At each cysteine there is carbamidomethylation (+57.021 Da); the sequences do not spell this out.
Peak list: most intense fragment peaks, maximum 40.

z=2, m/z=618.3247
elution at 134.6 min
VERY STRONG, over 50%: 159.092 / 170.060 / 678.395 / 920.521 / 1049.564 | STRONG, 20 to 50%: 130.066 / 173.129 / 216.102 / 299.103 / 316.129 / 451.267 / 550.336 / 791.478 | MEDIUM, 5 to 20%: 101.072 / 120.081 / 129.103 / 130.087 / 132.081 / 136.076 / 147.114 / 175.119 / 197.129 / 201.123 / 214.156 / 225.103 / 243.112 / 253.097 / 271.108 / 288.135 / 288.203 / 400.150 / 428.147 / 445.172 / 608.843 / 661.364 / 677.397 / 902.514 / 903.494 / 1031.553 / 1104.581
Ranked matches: {"WEEIQVYLR": "confident"}
Molecular formula: C58H86N14O16 | Theoretical neutral mass: 1234.6346 Da | Bond coverage: 8 of 8 | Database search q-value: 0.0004 | Protein: Kinectin (KTN1, Q90631) | Position in protein: 491-499 | Species: Gallus gallus | Observed mass: 1234.635 Da
Assigned peaks: y1 +R (175.119), y2 +L (288.203), y3 +Y (451.267), y4 +V (550.336), y5 +Q (678.395), y6 +I (791.478), y7 +E (920.521), y8 +E (1049.564), b2 +WE (316.129), b3 +E (445.172), y5-NH3 (661.364), y7-H2O (902.514), y7-NH3 (903.494), y8-H2O (1031.553), a2 (288.135), imm. Q (101.072), imm. Y (136.076), imm. W (159.092)

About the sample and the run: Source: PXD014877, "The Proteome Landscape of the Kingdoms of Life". Experimental condition: organism: Gallus gallus; fraction: high-pH fraction 7. Proteolysis: trypsin. Mass spectrometer Q Exactive, fragmentation HCD.